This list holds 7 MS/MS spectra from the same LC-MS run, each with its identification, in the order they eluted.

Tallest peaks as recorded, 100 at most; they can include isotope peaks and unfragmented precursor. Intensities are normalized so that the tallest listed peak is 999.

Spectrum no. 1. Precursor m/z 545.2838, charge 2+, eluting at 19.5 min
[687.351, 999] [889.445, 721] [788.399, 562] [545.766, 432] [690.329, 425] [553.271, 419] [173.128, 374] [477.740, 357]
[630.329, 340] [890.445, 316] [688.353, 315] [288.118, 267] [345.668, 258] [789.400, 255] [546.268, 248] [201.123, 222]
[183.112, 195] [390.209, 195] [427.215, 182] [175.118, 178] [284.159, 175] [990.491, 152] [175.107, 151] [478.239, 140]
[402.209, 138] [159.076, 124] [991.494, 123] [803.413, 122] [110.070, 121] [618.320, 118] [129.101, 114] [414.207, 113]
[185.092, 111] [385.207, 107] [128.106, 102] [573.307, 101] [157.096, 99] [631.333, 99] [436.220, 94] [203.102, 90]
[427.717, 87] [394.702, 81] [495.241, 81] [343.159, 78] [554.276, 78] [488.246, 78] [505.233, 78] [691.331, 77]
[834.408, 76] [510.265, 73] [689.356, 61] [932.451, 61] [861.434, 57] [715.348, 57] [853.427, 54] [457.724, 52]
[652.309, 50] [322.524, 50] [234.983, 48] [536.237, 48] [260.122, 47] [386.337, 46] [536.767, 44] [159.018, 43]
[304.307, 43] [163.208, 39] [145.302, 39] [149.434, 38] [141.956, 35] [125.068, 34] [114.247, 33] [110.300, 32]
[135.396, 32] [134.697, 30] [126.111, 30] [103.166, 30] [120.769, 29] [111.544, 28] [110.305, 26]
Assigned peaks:
y7: 687.351
y9: 889.445
y8: 788.399
a2: 173.128
y6: 630.329
y9 iso1: 890.445
y7 iso1: 688.353
y8 iso1: 789.400
b2: 201.123
b2-H2O: 183.112
y1: 175.118
b3-H2O: 284.159
y10: 990.491
internal-TT-CO: 175.107
y10 iso1: 991.494
internal-TT-H2O: 185.092
b4-H2O: 385.207
y5: 573.307
y6 iso1: 631.333
y9-H2O++: 436.220
internal-TT: 203.102
y8++: 394.702
y7 iso2: 689.356
internal-TTG: 260.122
precursor-NH3++: 536.767
Peptide candidates:
1. VTTTGGGNNLR, 99%
Modifications: none
Matched intensity: 51%
Backbone bonds with an ion: 7 of 10
Species: Flavobacterium johnsoniae
Another precursor seems to contribute: TGELHYSQR [z=2] - b2 159.076, b3 288.118, y3 390.209, y4 553.271, y5 690.329, y6 803.413, y7 932.451

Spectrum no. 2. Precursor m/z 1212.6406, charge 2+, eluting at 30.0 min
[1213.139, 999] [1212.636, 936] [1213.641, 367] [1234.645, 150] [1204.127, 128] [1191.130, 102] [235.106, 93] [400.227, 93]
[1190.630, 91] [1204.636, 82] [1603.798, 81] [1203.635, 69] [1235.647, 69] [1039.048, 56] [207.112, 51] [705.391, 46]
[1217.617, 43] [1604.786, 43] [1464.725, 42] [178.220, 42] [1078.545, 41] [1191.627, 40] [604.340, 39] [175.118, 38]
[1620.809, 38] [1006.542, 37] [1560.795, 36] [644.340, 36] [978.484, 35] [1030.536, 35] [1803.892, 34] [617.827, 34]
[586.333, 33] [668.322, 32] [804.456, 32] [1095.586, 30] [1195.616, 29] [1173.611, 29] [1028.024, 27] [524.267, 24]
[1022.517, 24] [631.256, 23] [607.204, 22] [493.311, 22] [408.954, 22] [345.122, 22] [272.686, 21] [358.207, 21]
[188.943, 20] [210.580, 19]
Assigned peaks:
precursor++ iso1: 1213.139
precursor++: 1212.636
precursor++ iso2: 1213.641
y11: 1234.645
precursor-NH3++: 1204.127
b2: 235.106
y4: 400.227
b11: 1190.630
precursor-NH3++ iso1: 1204.636
y15-NH3: 1603.798
precursor-H2O++: 1203.635
y11 iso1: 1235.647
y19++: 1039.048
a2: 207.112
b6: 705.391
y11-NH3: 1217.617
b11 iso1: 1191.627
b5: 604.340
y1: 175.118
y15: 1620.809
y9: 1006.542
y19-NH3++: 1030.536
y11++: 617.827
b5-H2O: 586.333
b7: 804.456
y20++: 1095.586
b11-NH3: 1173.611
internal-KQT: 358.207
Peptide candidates:
1. AYIKQTVGLTDVEVTYSRPGAR, 90%
Modifications: none
Matched intensity: 84%
Backbone bonds with an ion: 9 of 21
Species: Flavobacterium johnsoniae

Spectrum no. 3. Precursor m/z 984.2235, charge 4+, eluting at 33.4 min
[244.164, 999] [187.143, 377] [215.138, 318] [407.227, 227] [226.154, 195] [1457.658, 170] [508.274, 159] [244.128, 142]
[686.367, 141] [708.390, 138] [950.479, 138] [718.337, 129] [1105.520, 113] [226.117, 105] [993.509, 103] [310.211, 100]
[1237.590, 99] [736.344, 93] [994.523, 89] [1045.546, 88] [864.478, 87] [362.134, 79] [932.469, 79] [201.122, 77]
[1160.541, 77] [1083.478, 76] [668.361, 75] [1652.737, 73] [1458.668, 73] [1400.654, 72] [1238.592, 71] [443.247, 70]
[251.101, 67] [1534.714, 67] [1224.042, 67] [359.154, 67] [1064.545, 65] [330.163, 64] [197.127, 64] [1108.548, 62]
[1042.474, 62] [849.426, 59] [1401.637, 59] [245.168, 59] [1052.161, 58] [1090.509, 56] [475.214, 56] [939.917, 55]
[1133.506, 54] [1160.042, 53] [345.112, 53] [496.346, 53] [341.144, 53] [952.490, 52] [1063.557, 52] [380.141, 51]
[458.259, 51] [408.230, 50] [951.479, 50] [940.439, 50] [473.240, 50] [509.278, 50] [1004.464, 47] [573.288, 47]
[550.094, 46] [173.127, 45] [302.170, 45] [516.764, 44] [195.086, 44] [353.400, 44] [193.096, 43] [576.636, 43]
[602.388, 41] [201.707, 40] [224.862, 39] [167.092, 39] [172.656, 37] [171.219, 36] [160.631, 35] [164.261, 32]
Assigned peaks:
y2: 244.164
a2: 187.143
b2: 215.138
y3: 407.227
y2-H2O: 226.154
y13: 1457.658
y4: 508.274
internal-DK: 244.128
b6: 686.367
y6: 708.390
b8: 950.479
y9: 993.509
b3-H2O: 310.211
y11: 1237.590
b9-H2O: 1045.546
y8: 864.478
internal-DYT-H2O: 362.134
b8-H2O: 932.469
internal-SI: 201.122
y21-H2O++ iso1: 1160.541
b6-H2O: 668.361
y13 iso1: 1458.668
y12: 1400.654
y11 iso1: 1238.592
b4: 443.247
y29-NH3++: 1534.714
internal-DKD: 359.154
internal-TID: 330.163
b2-H2O: 197.127
y10: 1108.548
b7: 849.426
y2 iso1: 245.168
y21-H2O++: 1160.042
b8 iso2: 952.490
b9: 1063.557
internal-DYT: 380.141
internal-TIDK: 458.259
y3 iso1: 408.230
b8 iso1: 951.479
y4 iso1: 509.278
internal-SI-CO: 173.127
internal-TVT: 302.170
internal-GH: 195.086
internal-GH-CO: 167.092
Peptide candidates:
1. ITIDKDYTIGGSGYLQDKNSIGHGYEDEGVTVTYPK, 90%
Modifications: none
Matched intensity: 71%
Backbone bonds with an ion: 16 of 35
Species: Flavobacterium johnsoniae

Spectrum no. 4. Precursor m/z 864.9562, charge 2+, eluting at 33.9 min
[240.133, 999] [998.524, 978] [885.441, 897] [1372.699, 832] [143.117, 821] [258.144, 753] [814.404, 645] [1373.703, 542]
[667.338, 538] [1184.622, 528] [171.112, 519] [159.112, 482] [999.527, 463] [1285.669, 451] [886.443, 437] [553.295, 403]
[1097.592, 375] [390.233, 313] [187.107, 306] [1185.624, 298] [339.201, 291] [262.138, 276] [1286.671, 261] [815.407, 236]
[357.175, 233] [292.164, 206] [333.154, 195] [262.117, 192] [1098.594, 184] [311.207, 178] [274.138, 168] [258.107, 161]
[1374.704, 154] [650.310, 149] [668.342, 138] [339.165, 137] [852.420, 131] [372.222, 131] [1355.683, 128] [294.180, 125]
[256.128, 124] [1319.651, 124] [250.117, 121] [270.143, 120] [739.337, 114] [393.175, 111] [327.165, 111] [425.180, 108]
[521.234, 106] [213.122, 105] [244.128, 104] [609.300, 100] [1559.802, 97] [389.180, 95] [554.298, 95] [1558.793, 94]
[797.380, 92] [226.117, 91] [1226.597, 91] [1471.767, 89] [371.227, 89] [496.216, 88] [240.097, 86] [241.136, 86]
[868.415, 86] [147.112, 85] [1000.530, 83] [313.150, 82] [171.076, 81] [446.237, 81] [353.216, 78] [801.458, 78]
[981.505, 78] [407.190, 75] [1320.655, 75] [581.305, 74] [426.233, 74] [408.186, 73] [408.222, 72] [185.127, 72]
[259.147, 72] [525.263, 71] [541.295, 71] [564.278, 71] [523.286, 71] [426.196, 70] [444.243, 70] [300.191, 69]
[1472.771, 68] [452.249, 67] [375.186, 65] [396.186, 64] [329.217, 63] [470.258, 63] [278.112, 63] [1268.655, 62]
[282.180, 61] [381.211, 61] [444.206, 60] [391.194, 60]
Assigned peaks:
b3-H2O: 240.133
y8: 998.524
y7: 885.441
y12: 1372.699
a2: 143.117
b3: 258.144
y6: 814.404
y12 iso1: 1373.703
y5: 667.338
y10: 1184.622
b2: 171.112
internal-SV-CO: 159.112
y8 iso1: 999.527
y11: 1285.669
y7 iso1: 886.443
y4: 553.295
y9: 1097.592
y3: 390.233
internal-SV: 187.107
y10 iso1: 1185.624
b4-H2O: 339.201
y2: 262.138
y11 iso1: 1286.671
y6 iso1: 815.407
internal-YK: 292.164
internal-AFN: 333.154
internal-FN: 262.117
y9 iso1: 1098.594
internal-SVS: 274.138
y12 iso2: 1374.704
y5-NH3: 650.310
y5 iso1: 668.342
y3-H2O: 372.222
y12-NH3: 1355.683
internal-SVS-H2O: 256.128
internal-NY-CO: 250.117
internal-FNY: 425.180
internal-NYKD: 521.234
y2-H2O: 244.128
y14 iso1: 1559.802
y4 iso1: 554.298
y14: 1558.793
y6-NH3: 797.380
y13: 1471.767
internal-SVLA: 371.227
internal-AFNY: 496.216
b3-H2O iso1: 241.136
y7-NH3: 868.415
y1: 147.112
y8 iso2: 1000.530
internal-LAFN: 446.237
y8-NH3: 981.505
internal-YKD: 407.190
b5-H2O: 426.233
internal-LA: 185.127
b3 iso1: 259.147
b5: 444.243
internal-ISV: 300.191
y13 iso1: 1472.771
internal-SVST: 375.186
internal-NY: 278.112
y11-NH3: 1268.655
internal-ISV-H2O: 282.180
Peptide candidates:
1. GISVSTSVLAFNYKDK, 99%
Modifications: none
Matched intensity: 83%
Backbone bonds with an ion: 14 of 15
Species: Flavobacterium johnsoniae

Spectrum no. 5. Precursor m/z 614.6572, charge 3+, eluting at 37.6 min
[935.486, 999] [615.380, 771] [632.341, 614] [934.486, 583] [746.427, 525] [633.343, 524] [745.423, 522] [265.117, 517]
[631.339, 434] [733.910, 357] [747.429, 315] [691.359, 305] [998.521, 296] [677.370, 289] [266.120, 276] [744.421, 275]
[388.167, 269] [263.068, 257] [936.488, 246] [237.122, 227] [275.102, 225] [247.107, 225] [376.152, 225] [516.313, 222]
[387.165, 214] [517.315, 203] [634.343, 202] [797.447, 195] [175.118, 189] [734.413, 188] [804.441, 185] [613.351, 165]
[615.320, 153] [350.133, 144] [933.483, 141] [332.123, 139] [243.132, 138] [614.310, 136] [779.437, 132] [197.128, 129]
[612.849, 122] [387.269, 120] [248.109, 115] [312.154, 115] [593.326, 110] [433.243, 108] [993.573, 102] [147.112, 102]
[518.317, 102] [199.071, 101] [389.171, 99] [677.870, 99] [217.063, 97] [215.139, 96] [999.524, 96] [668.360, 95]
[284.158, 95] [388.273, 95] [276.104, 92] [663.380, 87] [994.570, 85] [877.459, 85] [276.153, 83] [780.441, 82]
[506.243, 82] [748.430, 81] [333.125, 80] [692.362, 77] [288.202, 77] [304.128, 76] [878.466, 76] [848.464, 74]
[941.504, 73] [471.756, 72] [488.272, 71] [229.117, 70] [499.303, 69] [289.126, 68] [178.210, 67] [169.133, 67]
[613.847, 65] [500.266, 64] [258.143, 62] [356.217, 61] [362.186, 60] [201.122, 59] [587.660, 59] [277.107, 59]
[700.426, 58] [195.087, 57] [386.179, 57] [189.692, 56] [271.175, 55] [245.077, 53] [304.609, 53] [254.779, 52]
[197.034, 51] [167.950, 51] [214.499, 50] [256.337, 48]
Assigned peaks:
y13++: 733.910
y6: 691.359
y9: 998.521
y12++: 677.370
y3-NH3: 388.167
b2: 263.068
b3: 376.152
y13++ iso1: 734.413
y7: 804.441
y11++ iso1: 613.351
y11++: 612.849
b3-CH4SO: 312.154
precursor-CH4SO+++: 593.326
y1: 147.112
b2-CH4SO: 199.071
y3-NH3 iso1: 389.171
y12++ iso1: 677.870
y9 iso1: 999.524
y12-H2O++: 668.360
y2: 276.153
b7-CH4SO: 780.441
y4: 506.243
y6 iso1: 692.362
y8: 941.504
y11++ iso2: 613.847
y2-H2O: 258.143
internal-ILE: 356.217
Peptide candidates:
1. M(+15.99)DILELLGHIGKTEEK, 99%
Modifications: oxidation on M1
Matched intensity: 24%
Backbone bonds with an ion: 11 of 15
Species: Flavobacterium johnsoniae

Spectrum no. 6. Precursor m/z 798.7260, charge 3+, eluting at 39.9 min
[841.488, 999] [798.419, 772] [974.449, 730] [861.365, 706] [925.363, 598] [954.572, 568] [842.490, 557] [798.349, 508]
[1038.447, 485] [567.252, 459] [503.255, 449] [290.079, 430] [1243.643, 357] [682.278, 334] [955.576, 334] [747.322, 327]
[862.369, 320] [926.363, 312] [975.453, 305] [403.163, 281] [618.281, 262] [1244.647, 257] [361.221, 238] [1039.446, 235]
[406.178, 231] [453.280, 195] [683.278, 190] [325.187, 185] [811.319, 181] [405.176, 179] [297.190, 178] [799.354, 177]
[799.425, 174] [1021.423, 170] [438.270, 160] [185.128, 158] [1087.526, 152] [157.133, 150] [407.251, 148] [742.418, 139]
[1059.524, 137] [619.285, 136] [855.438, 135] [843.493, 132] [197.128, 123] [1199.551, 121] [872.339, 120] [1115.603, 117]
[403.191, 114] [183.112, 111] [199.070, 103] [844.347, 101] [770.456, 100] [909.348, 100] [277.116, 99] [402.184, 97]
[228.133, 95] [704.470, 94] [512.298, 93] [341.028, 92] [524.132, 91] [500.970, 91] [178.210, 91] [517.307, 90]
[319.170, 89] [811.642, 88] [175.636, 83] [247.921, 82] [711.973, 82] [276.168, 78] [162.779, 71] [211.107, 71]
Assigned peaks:
b9: 841.488
y9-CH4SO: 974.449
y8-CH4SO: 861.365
y8: 925.363
b10: 954.572
b9 iso1: 842.490
y9: 1038.447
y5: 567.252
y5-CH4SO: 503.255
b12: 1243.643
y6: 682.278
b10 iso1: 955.576
y7-CH4SO: 747.322
y8-CH4SO iso1: 862.369
y8 iso1: 926.363
y9-CH4SO iso1: 975.453
internal-IC(+57.02)E: 403.163
y6-CH4SO: 618.281
b12 iso1: 1244.647
y9 iso1: 1039.446
y6 iso1: 683.278
internal-PAGV: 325.187
y7: 811.319
internal-KPA: 297.190
y9-NH3: 1021.423
internal-PAGVI: 438.270
b2: 185.128
y10-CH4SO: 1087.526
a2: 157.133
b8: 742.418
y6-CH4SO iso1: 619.285
b9 iso2: 843.493
internal-AGV: 228.133
b5: 517.307
Peptide candidates:
1. LAGFKPAGVIC(+57.02)EILNEDGTM(+15.99)SR, 99%
Modifications: carbamidomethylation on C11 and oxidation on M20
Matched intensity: 65%
Backbone bonds with an ion: 11 of 21
Species: Flavobacterium johnsoniae

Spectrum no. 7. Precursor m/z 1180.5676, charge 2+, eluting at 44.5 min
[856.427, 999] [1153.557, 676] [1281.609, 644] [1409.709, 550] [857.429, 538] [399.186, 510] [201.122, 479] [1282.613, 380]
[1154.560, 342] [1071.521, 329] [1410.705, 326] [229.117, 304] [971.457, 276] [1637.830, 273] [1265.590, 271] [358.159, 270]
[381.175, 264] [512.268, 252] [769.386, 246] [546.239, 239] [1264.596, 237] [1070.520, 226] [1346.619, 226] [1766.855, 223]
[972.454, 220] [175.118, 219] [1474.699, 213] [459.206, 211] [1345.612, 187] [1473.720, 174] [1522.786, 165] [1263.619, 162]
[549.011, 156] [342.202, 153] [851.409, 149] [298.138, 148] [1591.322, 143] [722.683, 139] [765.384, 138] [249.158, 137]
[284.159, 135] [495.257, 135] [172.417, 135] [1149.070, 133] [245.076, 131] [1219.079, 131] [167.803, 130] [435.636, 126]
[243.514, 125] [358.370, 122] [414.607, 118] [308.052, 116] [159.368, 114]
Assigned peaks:
y7: 856.427
y10-CH4SO: 1153.557
y11-CH4SO: 1281.609
y12-CH4SO: 1409.709
y7 iso1: 857.429
b4-H2O: 399.186
a2: 201.122
y11-CH4SO iso1: 1282.613
y10-CH4SO iso1: 1154.560
y12-CH4SO iso1: 1410.705
b2: 229.117
y8: 971.457
internal-LED: 358.159
b5-H2O: 512.268
y6: 769.386
y9: 1070.520
y11 iso1: 1346.619
y15-CH4SO: 1766.855
y8 iso1: 972.454
y1: 175.118
internal-TLED: 459.206
y11: 1345.612
y12: 1473.720
y13-CH4SO: 1522.786
y14++: 851.409
b3-H2O: 298.138
Peptide candidates:
1. DISTLEDIKQM(+15.99)VDSFYANVR, 90%
Modifications: oxidation on M11
Matched intensity: 66%
Backbone bonds with an ion: 9 of 19
Species: Flavobacterium johnsoniae

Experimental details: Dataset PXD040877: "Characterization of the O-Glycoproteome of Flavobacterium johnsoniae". In terms of species, the sample is from Flavobacterium johnsoniae UW101. Sample details: strain: UW101; material: soluble fraction; extract: SDS-PAGE gel bands, trypsin digest. Digested with trypsin. Acquired on Orbitrap Fusion Lumos.